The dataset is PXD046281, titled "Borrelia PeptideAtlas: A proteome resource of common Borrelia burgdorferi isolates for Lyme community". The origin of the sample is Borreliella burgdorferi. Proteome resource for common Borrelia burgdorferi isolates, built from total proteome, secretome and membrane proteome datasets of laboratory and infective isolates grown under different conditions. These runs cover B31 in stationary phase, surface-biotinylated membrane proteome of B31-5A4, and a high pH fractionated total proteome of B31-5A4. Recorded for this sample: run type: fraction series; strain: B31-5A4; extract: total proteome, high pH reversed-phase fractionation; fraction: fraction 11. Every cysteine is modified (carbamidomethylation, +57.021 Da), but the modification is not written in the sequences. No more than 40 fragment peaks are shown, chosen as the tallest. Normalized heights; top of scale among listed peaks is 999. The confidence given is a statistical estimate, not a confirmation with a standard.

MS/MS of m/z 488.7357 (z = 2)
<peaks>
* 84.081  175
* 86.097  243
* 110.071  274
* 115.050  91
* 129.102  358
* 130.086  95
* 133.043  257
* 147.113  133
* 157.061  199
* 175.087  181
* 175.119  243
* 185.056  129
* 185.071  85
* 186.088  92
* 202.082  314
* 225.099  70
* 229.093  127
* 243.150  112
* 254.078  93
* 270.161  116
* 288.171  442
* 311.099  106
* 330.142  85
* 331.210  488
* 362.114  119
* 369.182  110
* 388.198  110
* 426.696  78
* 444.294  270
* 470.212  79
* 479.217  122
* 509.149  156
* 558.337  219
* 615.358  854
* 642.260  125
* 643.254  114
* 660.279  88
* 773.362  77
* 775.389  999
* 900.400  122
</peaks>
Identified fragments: y1 +R at 175.119, y3 +GV at 331.210, y4 +L at 444.294, y5 +N at 558.337, y6 +G at 615.358, y7 +C at 775.389, y7^2+ at 388.198, b2 +SN at 202.082, b3 +C at 362.114, b2-NH3 at 185.056, imm(L/I) at 86.097, imm(C(cam)) at 133.043
Peptide call: SNCGNLGVR
Posterior probability: 99%
Mods: only the fixed ones
Formula: C37H65N15O14S
Calculated mass: 975.4556 Da
Explained intensity: 52%
Bonds covered: 6 of 8
Measured neutral mass: 975.457 Da